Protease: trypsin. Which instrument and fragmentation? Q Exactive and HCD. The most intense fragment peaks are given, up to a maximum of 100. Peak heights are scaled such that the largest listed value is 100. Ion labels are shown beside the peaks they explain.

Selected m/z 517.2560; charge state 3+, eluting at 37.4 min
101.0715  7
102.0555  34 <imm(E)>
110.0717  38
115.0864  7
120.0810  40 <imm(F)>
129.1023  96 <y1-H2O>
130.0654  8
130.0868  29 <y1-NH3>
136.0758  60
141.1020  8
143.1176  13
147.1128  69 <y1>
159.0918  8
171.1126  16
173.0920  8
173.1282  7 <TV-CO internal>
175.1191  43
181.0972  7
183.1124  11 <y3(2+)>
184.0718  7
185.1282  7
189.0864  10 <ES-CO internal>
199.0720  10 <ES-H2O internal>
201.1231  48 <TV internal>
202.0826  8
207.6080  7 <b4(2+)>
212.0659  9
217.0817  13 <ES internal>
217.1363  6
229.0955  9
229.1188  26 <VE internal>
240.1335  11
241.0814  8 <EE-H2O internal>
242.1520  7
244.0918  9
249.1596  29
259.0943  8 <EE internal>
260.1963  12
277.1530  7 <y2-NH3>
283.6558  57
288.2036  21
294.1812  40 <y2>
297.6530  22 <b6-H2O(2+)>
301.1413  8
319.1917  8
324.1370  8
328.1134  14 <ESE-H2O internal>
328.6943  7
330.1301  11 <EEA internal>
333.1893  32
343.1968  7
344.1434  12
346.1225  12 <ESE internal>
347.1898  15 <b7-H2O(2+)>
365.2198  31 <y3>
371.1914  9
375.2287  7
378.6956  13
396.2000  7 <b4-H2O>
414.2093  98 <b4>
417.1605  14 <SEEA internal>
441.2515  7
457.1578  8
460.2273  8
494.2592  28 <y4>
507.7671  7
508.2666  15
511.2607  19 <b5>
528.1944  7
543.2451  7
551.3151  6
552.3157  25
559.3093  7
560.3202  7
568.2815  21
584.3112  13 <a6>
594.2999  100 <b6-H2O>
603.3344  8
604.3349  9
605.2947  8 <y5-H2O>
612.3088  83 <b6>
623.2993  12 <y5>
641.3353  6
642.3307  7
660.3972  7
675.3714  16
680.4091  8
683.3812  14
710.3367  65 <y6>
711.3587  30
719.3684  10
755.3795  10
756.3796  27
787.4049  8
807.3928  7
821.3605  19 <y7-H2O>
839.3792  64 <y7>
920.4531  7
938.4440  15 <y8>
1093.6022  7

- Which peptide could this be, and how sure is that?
  - ARADPTVESEEAFK [almost certain]

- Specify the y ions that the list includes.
  y1, y2, y3, y4, y5, y6, y7 and y8.

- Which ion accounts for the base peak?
  m/z 594.2999, ion b6-H2O, the first 6 residues (ARADPT), charge 1+ after loss of water.